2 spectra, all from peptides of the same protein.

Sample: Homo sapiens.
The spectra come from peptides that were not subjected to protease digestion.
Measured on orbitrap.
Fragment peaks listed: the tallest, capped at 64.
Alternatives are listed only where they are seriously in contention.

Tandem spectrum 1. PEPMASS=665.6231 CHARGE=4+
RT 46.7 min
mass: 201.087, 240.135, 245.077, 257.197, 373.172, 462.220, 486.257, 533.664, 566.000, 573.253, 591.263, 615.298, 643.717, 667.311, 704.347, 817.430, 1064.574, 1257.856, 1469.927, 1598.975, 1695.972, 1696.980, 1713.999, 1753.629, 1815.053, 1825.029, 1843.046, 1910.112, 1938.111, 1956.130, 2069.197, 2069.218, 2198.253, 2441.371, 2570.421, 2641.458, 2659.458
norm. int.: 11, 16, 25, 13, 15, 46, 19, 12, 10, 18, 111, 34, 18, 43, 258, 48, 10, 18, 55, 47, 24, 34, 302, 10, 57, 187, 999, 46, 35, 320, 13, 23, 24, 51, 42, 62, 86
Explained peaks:
462.22	y4
591.26	y5 +E
704.35	y6 +L
817.43	y7 +I
257.20	b2 +KK
1257.86	b10
1469.93	b12 +PD
1598.98	b13 +E
533.66	b13^3+
1714.00	b14 +D
1843.05	b15 +E
1956.13	b16 +I
2069.22	b17 +L
2198.25	b18 +E
2441.37	b20 +KD
2570.42	b21 +E
201.09	y2-H2O
573.25	y5-H2O
1696.98	b14-NH3
1825.03	b15-H2O
1938.11	b16-H2O
1815.05	a15
2659.46	p
245.08	int(DE)
373.17	int(EKD)
486.26	int(LEKD)
ID: KKKKKKNVKFPDEDEILEKDEA (99%)

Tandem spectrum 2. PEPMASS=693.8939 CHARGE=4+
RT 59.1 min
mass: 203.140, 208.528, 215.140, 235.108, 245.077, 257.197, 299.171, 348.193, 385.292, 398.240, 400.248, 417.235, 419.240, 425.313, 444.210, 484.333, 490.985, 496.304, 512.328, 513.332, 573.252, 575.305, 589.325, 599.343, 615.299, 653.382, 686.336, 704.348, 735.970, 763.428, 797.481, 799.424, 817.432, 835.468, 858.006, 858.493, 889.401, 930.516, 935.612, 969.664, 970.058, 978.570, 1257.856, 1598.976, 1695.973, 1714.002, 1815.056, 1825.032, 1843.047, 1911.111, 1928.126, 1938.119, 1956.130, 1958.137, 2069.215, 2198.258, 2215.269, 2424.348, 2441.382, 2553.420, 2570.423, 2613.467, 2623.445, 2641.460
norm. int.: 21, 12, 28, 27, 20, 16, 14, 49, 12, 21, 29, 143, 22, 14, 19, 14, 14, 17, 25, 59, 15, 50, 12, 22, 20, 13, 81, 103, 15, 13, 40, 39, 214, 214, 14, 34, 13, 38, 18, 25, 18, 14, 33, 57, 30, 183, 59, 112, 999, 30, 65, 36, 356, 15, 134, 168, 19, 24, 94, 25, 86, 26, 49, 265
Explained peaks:
203.14	y2 +AL
575.31	y5 +KDE
704.35	y6 +E
817.43	y7 +L
930.52	y8 +I
257.20	b2 +KK
385.29	b3 +K
1257.86	b10
1598.98	b13 +PDE
1714.00	b14 +D
1843.05	b15 +E
1956.13	b16 +I
978.57	b16^2+
2069.22	b17 +L
2198.26	b18 +E
2441.38	b20 +KD
2570.42	b21 +E
2641.46	b22 +A
686.34	y6-H2O
799.42	y7-H2O
1825.03	b15-H2O
1938.12	b16-H2O
970.06	b16-NH3^2+
2424.35	b20-NH3
2623.45	b22-H2O
1815.06	a15
1928.13	a16
2613.47	a22
245.08	int(DE)
444.21	int(KDEA)
ID: KKKKKKNVKFPDEDEILEKDEAL (99%)

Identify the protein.
Eukaryotic translation initiation factor 2 subunit 2 (EIF2S2, P20042).

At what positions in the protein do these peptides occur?
KKKKKKNVKFPDEDEILEKDEA (124-145), KKKKKKNVKFPDEDEILEKDEAL (124-146).

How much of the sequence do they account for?
7%, that is 23 of 333 residues.